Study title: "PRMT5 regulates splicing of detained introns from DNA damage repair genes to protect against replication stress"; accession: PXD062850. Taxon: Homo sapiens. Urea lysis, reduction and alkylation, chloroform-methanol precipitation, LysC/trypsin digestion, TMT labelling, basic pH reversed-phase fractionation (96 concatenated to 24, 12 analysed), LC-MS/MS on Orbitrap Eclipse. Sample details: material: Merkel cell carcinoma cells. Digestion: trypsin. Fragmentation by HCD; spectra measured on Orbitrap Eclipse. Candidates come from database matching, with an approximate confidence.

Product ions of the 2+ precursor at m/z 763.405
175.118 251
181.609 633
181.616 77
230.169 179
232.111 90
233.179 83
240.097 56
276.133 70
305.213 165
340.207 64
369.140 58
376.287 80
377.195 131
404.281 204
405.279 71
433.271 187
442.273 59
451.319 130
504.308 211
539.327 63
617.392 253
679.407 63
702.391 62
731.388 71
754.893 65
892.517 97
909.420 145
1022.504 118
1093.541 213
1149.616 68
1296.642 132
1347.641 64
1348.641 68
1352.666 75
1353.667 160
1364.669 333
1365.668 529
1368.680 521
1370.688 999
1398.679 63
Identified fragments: 175.118 is y1 +R, 377.195 is y3 +MA, 909.420 is y7, 1022.504 is y8 +L, 1093.541 is y9 +A, 433.271 is b1 +[+304.2071]-Q, 504.308 is b2 +A, 617.392 is b3 +L, 892.517 is b5 +FQ, 1149.616 is b7 +QE, 405.279 is a1, 754.893 is precursor-NH3(2+), 305.213 is tag ion
Candidates:
#1 [+304.2071]-QALFQQEMAR, probability 99%
PTMs: a TMTpro tag on the N-terminus | Chemical formula: C60[13C]7H109N17[15N]2O19S | Calculated mass: 1524.8043 Da | Matched intensity: 28% | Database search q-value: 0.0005 | From protein: Transmembrane prolyl 4-hydroxylase (P4HTM, Q9NXG6) | Measured neutral mass: 1524.795 Da | Order taken from the database: F4-Q5, Q6-E7, M8-A9